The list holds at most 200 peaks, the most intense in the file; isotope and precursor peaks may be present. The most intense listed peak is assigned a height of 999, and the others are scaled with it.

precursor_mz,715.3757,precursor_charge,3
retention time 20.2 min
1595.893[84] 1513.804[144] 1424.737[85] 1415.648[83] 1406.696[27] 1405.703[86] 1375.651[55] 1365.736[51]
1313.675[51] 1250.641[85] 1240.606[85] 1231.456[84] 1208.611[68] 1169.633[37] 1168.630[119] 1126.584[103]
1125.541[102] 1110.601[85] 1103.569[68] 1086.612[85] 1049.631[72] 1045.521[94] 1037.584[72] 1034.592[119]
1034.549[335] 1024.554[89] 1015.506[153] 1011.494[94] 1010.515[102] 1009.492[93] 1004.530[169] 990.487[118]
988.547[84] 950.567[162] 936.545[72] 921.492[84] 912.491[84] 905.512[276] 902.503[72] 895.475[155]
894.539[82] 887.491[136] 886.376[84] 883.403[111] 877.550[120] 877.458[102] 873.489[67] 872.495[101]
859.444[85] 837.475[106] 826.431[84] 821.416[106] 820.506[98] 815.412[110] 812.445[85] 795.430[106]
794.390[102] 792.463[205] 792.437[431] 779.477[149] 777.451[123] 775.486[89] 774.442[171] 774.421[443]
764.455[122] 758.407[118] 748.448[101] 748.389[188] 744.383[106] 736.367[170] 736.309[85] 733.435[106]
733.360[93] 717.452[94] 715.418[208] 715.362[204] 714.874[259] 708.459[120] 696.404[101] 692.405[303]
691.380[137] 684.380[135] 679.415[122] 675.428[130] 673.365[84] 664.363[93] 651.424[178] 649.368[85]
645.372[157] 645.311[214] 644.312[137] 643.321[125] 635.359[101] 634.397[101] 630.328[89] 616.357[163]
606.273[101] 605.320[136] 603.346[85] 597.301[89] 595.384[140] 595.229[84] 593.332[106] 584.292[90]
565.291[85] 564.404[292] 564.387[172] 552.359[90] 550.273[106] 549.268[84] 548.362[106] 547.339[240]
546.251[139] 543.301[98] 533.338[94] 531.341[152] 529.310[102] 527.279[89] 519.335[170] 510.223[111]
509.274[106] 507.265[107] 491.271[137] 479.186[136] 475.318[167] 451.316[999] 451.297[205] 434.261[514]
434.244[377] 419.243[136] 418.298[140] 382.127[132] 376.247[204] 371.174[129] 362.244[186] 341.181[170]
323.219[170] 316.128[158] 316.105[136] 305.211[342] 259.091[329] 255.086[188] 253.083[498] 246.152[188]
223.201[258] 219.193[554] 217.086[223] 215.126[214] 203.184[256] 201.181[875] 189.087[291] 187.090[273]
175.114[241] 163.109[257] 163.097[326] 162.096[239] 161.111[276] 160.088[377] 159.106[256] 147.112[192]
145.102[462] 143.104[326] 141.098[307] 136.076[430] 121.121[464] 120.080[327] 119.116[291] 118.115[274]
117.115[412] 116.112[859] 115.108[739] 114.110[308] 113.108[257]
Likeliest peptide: (itraq8)-ELSGTLESEDSQLK(itraq8), probability 0.99
Formula: C77[13C]14H154N22[15N]2O34
Calculated monoisotopic mass: 2143.1470 Da
Mass error: -19.4 ppm
Intensity explained: 27%
Bonds covered: 10 of 13
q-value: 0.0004
Precursor neutral mass: 2143.105 Da
Ion assignments:
mz,ion
451.316,y1 +K(itraq8)
564.404,y2 +L
779.477,y4 +SQ
1110.601,y7 +SED
434.261,b1 +(itraq8)-E
547.339,b2 +L
691.380,b4 +SG
792.437,b5 +T
905.512,b6 +L
1034.549,b7 +E
1250.641,b9 +SE
675.428,y3-NH3
616.357,b3-H2O
774.421,b5-H2O
1103.569,b8-H2O
519.335,a2
305.211,cleaved tag
113.108,reporter ion
114.110,reporter ion
115.108,reporter ion
116.112,reporter ion
117.115,reporter ion
118.115,reporter ion
119.116,reporter ion
121.121,reporter ion

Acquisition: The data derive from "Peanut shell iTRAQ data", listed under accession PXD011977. The sample comes from Arachis hypogaea. Sample conditions: run type: fraction series; material: shell; extract: high-pH reversed-phase peptide fraction; itraq channels: mixed treatment conditions. The digest was prepared with trypsin. The measurements were made on TripleTOF 5600.